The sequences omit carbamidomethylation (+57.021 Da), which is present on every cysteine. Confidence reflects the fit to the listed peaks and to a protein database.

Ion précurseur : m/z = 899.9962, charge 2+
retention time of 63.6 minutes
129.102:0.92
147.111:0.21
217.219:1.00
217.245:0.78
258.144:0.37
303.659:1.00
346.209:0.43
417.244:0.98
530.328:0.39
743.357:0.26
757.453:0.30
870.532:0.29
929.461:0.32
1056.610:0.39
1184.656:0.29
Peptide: VNEGSKQWINIIAAQK (99%)
Modifications: none | Calculated mass: 1797.9737 Da | Backbone bonds with an ion: 8 of 15 | Precursor neutral mass: 1797.978 Da | Residues whose order the peaks leave open: V1-K6, N10-I11, A14-Q15
Peak assignments:
| m/z | ion |
|---|---|
| 129.102 | y1-H2O |
| 147.111 | y1 |
| 258.144 | y2-NH3 |
| 346.209 | y3 |
| 417.244 | y4 |
| 530.328 | y5 |
| 743.357 | b7 |
| 757.453 | y7 |
| 870.532 | y8 |
| 929.461 | b8 |
| 1056.610 | y9 |
| 1184.656 | y10 |

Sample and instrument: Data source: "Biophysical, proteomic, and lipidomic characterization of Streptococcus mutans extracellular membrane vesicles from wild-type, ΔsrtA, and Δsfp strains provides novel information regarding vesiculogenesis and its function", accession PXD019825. This sample is of Streptococcus mutans serotype C origin. The sample: material: cytoplasmic membrane; medium: Terleckyj defined medium; genotype: wild type. The proteins were cleaved with trypsin. Mass spectrometer used: Q Exactive HF.